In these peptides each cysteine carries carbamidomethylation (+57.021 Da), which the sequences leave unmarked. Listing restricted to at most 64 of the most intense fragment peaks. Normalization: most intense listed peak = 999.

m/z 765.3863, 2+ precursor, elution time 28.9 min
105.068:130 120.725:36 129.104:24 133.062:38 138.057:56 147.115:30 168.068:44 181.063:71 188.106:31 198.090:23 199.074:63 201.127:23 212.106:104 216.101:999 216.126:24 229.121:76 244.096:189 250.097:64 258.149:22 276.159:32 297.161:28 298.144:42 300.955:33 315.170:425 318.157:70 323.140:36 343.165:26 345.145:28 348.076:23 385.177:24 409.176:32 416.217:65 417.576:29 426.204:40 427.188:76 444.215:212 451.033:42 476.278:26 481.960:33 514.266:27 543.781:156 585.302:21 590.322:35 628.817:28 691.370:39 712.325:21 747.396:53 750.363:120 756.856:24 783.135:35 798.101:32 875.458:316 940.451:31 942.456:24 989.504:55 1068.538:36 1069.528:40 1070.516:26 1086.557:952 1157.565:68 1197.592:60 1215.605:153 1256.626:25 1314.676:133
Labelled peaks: y1 at 147.115; y2 at 276.159; y4 at 476.278; y5 at 590.322; y6 at 691.370; y8 at 875.458; y9 at 989.504; y10 at 1086.557; y10++ at 543.781; y11 at 1215.605; y12 at 1314.676; b2 at 216.101; b3 at 315.170; b4 at 444.215; b9 at 940.451; y1-H2O at 129.104; y2-H2O at 258.149; y10-H2O at 1068.538; y10-NH3 at 1069.528; y11-H2O at 1197.592; b2-H2O at 198.090; b2-NH3 at 199.074; b3-H2O at 297.161; b3-NH3 at 298.144; b4-H2O at 426.204; b4-NH3 at 427.188; a2 at 188.106; a4 at 416.217; internal TV at 201.127; internal PN at 212.106; internal VE at 229.121
Likeliest peptide: SQVEPNPSTNTVEK
Posterior probability: 0.99
Elemental formula: C63H104N18O26; Monoisotopic mass: 1528.7369 Da; Intensity explained: 74%; Backbone bonds with an ion: 10 of 13; Protein match: Aldehyde-alcohol dehydrogenase (adhE, A0AAW9JXB7); Position in protein: 524-537; Neutral mass: 1528.758 Da; Specificity: one end was not made by the enzyme

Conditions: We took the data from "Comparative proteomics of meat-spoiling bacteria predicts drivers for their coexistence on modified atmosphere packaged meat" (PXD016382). Enzyme used for proteolysis: trypsin. Run on Q Exactive HF-X, fragmented with HCD.